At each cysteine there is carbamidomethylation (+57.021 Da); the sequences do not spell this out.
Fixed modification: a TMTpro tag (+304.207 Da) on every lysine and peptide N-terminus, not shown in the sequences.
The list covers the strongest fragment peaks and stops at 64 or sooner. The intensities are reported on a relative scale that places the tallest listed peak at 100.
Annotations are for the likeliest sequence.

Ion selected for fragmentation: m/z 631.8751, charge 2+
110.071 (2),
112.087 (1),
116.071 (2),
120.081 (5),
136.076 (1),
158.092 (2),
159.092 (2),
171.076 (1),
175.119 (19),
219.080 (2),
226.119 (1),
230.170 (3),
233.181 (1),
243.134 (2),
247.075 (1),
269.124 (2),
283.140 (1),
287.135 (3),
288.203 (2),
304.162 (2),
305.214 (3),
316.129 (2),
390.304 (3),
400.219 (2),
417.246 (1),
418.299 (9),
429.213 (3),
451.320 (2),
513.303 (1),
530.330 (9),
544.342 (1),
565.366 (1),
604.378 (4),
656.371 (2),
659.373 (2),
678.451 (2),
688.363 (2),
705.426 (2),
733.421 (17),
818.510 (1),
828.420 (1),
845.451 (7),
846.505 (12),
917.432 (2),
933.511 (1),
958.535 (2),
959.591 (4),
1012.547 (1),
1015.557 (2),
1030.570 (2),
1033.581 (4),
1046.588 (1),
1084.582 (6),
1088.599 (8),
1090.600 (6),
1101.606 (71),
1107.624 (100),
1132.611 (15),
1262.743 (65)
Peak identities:
* 175.119 = y1
* 304.162 = y2
* 417.246 = y3
* 530.330 = y4
* 659.373 = y5
* 845.451 = y6
* 418.299 = b1
* 604.378 = b2
* 733.421 = b3
* 846.505 = b4
* 959.591 = b5
* 158.092 = y1-NH3
* 287.135 = y2-NH3
* 400.219 = y3-NH3
* 513.303 = y4-NH3
* 828.420 = y6-NH3
* 390.304 = a1
* 705.426 = a3
* 818.510 = a4
* 1262.743 = prec
* 429.213 = internal-WEL
* 112.087 = immonium R-NH3
* 159.092 = immonium W
* 305.214 = cleaved tag
Rank 1: LWELLER
How sure: very strong
Alternative assignments: -
PTMs: only the fixed ones
Molecular formula: C53[13C]7H96N12[15N]2O15
Intensity explained: 40%
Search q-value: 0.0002
Protein match: ATP-binding cassette sub-family B member 10, mitochondrial (Abcb10, Q5FVL8)
Residues: 430-436
Organism: Rattus norvegicus
Order not shown by the fragments: none

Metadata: Origin (species): Rattus norvegicus. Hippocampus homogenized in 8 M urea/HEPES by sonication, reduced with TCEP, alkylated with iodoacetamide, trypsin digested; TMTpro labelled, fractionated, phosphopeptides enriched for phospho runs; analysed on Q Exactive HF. Experimental condition: material: hippocampus; time: young adult (8 weeks old at start); tmt mix: ethanol gavage and water gavage rats; fraction: 11. Cleavage enzyme: trypsin. Run on Q Exactive HF.